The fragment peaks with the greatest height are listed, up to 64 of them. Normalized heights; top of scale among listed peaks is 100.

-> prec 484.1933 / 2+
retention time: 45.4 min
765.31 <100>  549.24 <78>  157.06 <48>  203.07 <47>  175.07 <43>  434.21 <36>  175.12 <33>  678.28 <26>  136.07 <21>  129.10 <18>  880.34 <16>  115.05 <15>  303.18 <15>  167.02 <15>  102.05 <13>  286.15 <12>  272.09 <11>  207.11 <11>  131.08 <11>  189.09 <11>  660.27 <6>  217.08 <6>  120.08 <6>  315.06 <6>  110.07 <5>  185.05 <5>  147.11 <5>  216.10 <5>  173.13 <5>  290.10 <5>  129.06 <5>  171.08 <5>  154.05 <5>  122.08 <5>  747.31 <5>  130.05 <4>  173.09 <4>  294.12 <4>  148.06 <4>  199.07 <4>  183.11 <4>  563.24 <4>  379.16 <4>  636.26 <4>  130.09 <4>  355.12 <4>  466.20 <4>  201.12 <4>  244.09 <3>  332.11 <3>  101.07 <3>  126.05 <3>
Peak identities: 175.12 = y1 | 303.18 = y2 | 434.21 = y3 | 549.24 = y4 | 678.28 = y5 | 765.31 = y6 | 880.34 = y7 | 203.07 = b2 | 290.10 = b3 | 286.15 = y2-NH3 | 660.27 = y5-H2O | 747.31 = y6-H2O | 185.05 = b2-H2O | 272.09 = b3-H2O | 175.07 = a2 | 189.09 = SE-CO internal | 199.07 = SE-H2O internal | 217.08 = SE internal | 332.11 = DSE internal | 101.07 = imm. Q | 102.05 = imm. E
Matches:
1. SDSEDMQR (confidence 99%)
Modifications: none
Error: +0.8 ppm
Bonds covered: 7 of 7
Organism: Vibrio cholerae
Observed mass: 966.372 Da

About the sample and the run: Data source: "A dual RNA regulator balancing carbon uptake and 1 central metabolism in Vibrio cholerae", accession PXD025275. Species sampled: Vibrio cholerae O1 biovar El Tor str. N16961. Recorded for this sample: material: cell lysate immunoprecipitate; genotype: wild type with SPA-tagged vcdP over-expression plasmid; treatment: anti-FLAG pull-down; medium: LB; time: mid-log phase. The proteins underwent trypsin digestion. Mass spectrometer Q Exactive Plus, fragmentation HCD.